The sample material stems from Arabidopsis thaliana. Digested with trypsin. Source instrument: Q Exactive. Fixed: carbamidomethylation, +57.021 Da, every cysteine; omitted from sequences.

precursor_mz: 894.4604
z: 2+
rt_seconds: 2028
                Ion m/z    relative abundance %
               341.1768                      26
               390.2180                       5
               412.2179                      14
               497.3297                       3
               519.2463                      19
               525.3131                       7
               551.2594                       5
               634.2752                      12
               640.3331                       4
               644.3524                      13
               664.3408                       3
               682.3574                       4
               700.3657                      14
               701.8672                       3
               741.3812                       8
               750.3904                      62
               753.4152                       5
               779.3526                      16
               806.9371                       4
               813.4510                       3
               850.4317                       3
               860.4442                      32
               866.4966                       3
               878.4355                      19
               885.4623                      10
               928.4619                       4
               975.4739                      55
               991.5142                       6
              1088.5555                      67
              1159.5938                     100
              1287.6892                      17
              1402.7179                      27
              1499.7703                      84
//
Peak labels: 519.2463 -> y5 | 634.2752 -> y6 +D | 860.4442 -> y8 +LI | 975.4739 -> y9 +D | 1088.5555 -> y10 +I | 1159.5938 -> y11 +A | 1287.6892 -> y12 +K | 644.3524 -> y12²⁺ | 1402.7179 -> y13 +D | 701.8672 -> y13²⁺ | 1499.7703 -> y14 +P | 750.3904 -> y14²⁺ | 806.9371 -> y15²⁺ +L | 700.3657 -> b6 | 813.4510 -> b7 +I | 928.4619 -> b8 +D | 741.3812 -> y14-H2O²⁺ | 682.3574 -> b6-H2O | 885.4623 -> prec-H2O²⁺ | 412.2179 -> PDKA internal | 640.3331 -> PDKAID internal
Match: (+27.99)-FLPDKAIDLIDEAGSR (0.90)
Modified residues: formylation on the N-terminus | Formula: C79H126N20O27 | Share of listed intensity explained: 85% | Observed mass: 1786.906 Da | Residues whose order the peaks leave open: E12-R16